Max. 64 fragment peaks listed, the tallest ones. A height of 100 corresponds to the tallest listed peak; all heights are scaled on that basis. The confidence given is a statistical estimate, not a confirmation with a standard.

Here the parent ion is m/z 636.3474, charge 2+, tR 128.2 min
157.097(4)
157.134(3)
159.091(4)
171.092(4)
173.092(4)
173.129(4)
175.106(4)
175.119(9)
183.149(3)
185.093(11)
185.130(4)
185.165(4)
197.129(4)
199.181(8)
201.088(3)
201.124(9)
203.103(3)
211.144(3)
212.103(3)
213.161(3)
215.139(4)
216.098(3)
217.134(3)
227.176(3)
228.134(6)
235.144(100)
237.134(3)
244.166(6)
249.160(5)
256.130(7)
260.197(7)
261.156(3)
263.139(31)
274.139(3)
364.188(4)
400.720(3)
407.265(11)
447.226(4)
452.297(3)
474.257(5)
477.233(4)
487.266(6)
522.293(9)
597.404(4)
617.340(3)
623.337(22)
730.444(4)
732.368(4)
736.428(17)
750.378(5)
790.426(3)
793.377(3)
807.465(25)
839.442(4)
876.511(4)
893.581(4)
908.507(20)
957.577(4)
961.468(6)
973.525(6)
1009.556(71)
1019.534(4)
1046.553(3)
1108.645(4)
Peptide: YVTTAITDFLK (near certain)
Modifications: none
Elemental formula: C60H94N12O18
Precursor error: -0.5 ppm
Organism: Aquifex aeolicus
Precursor neutral mass: 1270.680 Da
Stretches of unproven order: Y1-V2, L10-K11
Matched peaks:
y2: 260.20
y3: 407.27
y4: 522.29
y5: 623.34
y6: 736.43
y7: 807.47
y8: 908.51
y9: 1009.56
b2: 263.14
b3: 364.19
y7-17: 790.43
b4-18: 447.23
a2: 235.14
internal-AI-28: 157.13
internal-TA: 173.09
internal-VT-28: 173.13
internal-TT-28: 175.11
internal-TT-18: 185.09
internal-AI: 185.13
internal-IT-18: 197.13
internal-VT: 201.12
internal-TT: 203.10
internal-IT: 215.14
internal-TTA-18: 256.13
internal-TTA: 274.14
internal-ITDF: 477.23

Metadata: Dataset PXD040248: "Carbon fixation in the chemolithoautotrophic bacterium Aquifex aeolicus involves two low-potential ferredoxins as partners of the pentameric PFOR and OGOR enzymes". The sample was taken from Aquifex aeolicus. Conditions of this sample: strain: VF5; material: cells; medium: SME mineral medium with H2/CO2 and thiosulfate; time: late exponential phase; extract: soluble fraction. Protein digestion was performed with trypsin. The instrument was Q Exactive, and the fragmentation method was HCD.